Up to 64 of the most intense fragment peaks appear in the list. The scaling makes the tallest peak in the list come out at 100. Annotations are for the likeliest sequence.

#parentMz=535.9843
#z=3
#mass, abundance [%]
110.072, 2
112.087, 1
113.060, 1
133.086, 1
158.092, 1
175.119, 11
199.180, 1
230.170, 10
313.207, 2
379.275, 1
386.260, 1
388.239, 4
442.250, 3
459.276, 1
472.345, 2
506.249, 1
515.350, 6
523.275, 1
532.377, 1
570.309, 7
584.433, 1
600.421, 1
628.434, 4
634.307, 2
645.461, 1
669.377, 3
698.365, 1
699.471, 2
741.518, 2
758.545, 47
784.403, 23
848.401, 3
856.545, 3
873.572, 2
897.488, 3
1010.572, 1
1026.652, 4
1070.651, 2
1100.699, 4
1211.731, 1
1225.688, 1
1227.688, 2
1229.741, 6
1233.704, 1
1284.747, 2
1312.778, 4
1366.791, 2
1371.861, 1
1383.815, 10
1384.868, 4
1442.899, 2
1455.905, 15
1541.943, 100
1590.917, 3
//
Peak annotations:
m/z 175.119: y1
m/z 532.377: y2
m/z 645.461: y3
m/z 758.545: y4
m/z 873.572: y5
m/z 1100.699: y7
m/z 1229.741: y8
m/z 506.249: b2
m/z 634.307: b3
m/z 848.401: b5
m/z 158.092: y1-NH3
m/z 515.350: y2-NH3
m/z 628.434: y3-NH3
m/z 741.518: y4-NH3
m/z 856.545: y5-NH3
m/z 1211.731: y8-H2O
m/z 442.250: b2-CH4SO
m/z 570.309: b3-CH4SO
m/z 669.377: b4-CH4SO
m/z 784.403: b5-CH4SO
m/z 897.488: b6-CH4SO
m/z 1010.572: b7-CH4SO
m/z 584.433: int(LIK[TMT6plex])
m/z 112.087: immonium R-NH3
m/z 230.170: tag ion
First choice: [TMT6plex]-M[Oxidation]EQVDLIK[TMT6plex]R
Confidence: high, 99%
Next best: none
Formula: C64[13C]8H126N16[15N]2O20S | Explained intensity: 46% | Cleavages seen: 8 of 8 | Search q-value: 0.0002 | Protein's organism: Staphylococcus aureus | Precursor neutral mass: 1604.931 Da | Order not fixed by the main ion series: none

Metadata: The specimen is from Staphylococcus aureus. Two-dimensional thermal proteome profiling (temperature and ticagrelor concentration) was used to find proteins whose stability or abundance changes when Staphylococcus aureus lysate or live cells are exposed to the antiplatelet drug ticagrelor. This was part of a study of drug combinations in Gram-positive bacteria, where ticagrelor synergised with cationic antibiotics. Conditions of this sample: tmt mix: ticagrelor doses and temperatures (2D thermal proteome profiling). Digested with trypsin. Measurements were performed with Q Exactive as the instrument.